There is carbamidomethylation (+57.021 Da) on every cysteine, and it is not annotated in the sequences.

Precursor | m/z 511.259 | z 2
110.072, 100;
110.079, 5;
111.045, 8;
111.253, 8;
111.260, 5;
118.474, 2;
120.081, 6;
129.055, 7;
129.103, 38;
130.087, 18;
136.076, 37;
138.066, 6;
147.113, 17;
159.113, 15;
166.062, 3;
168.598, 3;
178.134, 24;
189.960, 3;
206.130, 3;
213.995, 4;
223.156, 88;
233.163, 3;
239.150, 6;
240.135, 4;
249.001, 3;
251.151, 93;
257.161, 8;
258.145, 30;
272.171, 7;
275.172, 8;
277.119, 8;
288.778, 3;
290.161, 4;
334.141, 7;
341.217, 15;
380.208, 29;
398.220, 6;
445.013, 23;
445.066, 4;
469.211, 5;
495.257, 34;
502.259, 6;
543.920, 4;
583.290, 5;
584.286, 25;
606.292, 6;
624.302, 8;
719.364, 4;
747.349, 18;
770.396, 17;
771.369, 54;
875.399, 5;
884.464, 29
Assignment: HLFQ[Deamidated]GYQK
Match probability: 0.99
Chemical formula: C48H68N12O13
Calculated monoisotopic mass: 1020.5029 Da
Protein match: Neuronal acetylcholine receptor subunit beta-3 (CHRNB3, Q05901)
Precursor neutral mass: 1020.503 Da
Order not shown by the fragments: none
Explained peaks:
mz,ion
110.072,H immonium
120.081,F immonium
129.103,y1-H2O
130.087,y1-NH3
136.076,Y immonium
147.113,y1
223.156,a2
251.151,b2
257.161,y2-H2O
258.145,y2-NH3
275.172,y2
277.119,internal FQ[Deamidated]
334.141,internal FQ[Deamidated]G
380.208,b3-H2O
398.220,b3
495.257,y4
502.259,parent-H2O²⁺
584.286,b5
624.302,y5
747.349,b6
771.369,y6
875.399,b7
884.464,y7

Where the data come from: The biological source of the sample is Homo sapiens. Protein digestion was performed with trypsin. Fragmentation = HCD.